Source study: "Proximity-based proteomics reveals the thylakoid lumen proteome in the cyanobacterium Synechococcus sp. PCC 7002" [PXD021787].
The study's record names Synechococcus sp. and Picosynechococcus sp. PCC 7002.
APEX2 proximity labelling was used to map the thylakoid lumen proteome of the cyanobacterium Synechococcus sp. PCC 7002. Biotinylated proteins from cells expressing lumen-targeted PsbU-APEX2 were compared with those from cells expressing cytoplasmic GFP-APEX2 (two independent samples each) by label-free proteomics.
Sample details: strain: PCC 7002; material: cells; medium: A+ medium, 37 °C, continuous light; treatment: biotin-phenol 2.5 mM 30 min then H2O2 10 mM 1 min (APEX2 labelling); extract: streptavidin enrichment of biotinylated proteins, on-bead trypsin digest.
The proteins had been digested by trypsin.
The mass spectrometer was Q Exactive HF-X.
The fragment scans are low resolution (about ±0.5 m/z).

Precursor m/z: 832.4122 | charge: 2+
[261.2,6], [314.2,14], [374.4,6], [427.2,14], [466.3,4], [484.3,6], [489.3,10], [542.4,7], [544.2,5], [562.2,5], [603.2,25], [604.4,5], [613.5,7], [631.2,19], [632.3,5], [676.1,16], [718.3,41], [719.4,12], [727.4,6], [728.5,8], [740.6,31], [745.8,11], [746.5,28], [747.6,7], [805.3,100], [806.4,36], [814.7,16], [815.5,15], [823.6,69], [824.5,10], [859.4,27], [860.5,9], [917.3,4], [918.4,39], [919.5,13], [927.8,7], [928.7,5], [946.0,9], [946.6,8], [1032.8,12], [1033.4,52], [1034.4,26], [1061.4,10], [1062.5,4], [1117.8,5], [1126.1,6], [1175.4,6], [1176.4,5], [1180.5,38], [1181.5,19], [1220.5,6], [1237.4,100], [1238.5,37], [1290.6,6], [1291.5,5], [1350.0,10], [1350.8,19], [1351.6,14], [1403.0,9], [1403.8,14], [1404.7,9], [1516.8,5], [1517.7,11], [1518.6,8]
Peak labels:
y2 261.2
y3 374.4
y4 489.3
y5 603.2
y6 718.3
y7 805.3
y8 918.4
y9 1033.4
y10 1180.5
y11 1237.4
y12 1350.8
y12^2 676.1
y13^2 740.6
b3 314.2
b4 427.2
b5 484.3
b6 631.2
b7 746.5
b8 859.4
b9 946.6
b10 1061.4
b11 1175.4
b12 1290.6
b13 1403.8
b14 1517.7
y11-NH3 1220.5
b5-H2O 466.3
precursor-H2O^2 823.6
y5 13C 604.4
b6 13C 632.3
y6 13C 719.4
b7 13C 747.6
y7 13C 806.4
b8 13C 860.5
y8 13C 919.5
y9 13C 1034.4
b10 13C 1062.5
b11 13C 1176.4
y10 13C 1181.5
y11 13C 1238.5
b12 13C 1291.5
b13 13C 1404.7
b14 13C 1518.6
Call: LAELGFDLSDNDLNK (0.99)
Mods: none | Error: -0.1 ppm | Intensity explained: 84% | Backbone bonds with an ion: 13 of 14 | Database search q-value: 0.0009